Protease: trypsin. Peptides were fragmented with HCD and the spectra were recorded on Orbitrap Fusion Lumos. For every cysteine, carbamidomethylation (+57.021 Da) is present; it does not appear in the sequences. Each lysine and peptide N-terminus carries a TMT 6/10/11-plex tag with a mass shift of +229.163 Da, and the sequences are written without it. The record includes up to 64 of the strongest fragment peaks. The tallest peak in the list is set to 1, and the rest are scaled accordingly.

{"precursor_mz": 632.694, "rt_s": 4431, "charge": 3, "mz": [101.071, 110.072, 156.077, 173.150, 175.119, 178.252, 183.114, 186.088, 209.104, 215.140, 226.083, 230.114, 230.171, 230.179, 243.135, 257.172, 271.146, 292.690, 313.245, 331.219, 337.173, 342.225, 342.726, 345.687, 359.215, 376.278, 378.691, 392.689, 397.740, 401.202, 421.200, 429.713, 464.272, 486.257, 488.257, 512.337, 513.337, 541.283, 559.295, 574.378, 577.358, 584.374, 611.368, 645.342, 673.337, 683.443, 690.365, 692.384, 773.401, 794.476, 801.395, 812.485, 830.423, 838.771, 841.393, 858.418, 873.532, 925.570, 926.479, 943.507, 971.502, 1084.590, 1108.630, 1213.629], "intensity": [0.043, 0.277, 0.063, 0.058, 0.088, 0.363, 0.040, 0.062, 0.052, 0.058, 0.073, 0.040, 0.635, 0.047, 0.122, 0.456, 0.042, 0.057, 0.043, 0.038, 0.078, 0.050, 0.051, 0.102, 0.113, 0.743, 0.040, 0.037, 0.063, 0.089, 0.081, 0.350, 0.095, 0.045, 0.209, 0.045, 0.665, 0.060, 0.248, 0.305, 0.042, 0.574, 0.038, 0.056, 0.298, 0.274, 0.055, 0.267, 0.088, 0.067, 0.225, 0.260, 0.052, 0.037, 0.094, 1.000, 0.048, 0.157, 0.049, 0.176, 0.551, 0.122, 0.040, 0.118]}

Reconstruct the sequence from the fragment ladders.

In neutral form, the 3+ precursor at m/z 632.694 has a mass of 1895.060 Da.

With water plus a proton (19.018) as the starting point, the y ladder from the C-terminus reads:
y1 376.278: +357.260 = K(+229.16)
y2 513.337: +137.059 = H
y3 584.374: +71.037 = A
y4 683.443: +99.069 = V
y5 812.485: +129.042 = E
y6 925.570: +113.085 = L/I
Last y ion to whole peptide (MH+): 970.50 = residues not identified by this step

Here is the b series, read from the N-terminus and starting from a proton (1.007):
b1 359.215: +358.208 = maybe E, after taking off the terminal +229.16
b2 488.257: +129.042 = E
b3 559.295: +71.038 = A
b4 673.337: +114.042 = N
b5 801.395: +128.058 = Q
b6 858.418: +57.023 = G
b7 971.502: +113.084 = L/I
b8 1084.590: +113.088 = L/I
b9 1213.629: +129.039 = E

The steps fix [358.208 Da]EANQGLLEVAHK, where a mass stands for residues that they leave open. L = Leu or Ile.

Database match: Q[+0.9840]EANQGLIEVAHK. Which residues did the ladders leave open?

[+229.1629]-Q[+0.9840] accounts for the 358.208 gap (calc. 358.206).
Total: 1895.052 Da calculated, 1895.060 Da from the precursor.

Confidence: near certain
Peaks accounted for: {"858.418": "b6", "376.278": "y1", "513.337": "y2", "230.171": "whole tag", "584.374": "y3", "971.502": "b7", "257.172": "y2++", "673.337": "b4", "110.072": "imm. H", "683.443": "y4", "812.485": "y5", "559.295": "b3", "801.395": "b5", "488.257": "b2", "943.507": "a7", "925.570": "y6", "243.135": "int. IE", "1084.590": "b8", "1213.629": "b9", "359.215": "b1", "841.393": "b6-NH3", "773.401": "a5", "794.476": "y5-H2O", "397.740": "y5-H2O++", "186.088": "int. AN", "541.283": "b3-H2O", "215.140": "int. IE-CO", "292.690": "y3++", "645.342": "a4", "830.423": "a6", "209.104": "int. AH", "342.225": "y4++", "101.071": "imm. Q", "331.219": "a1"}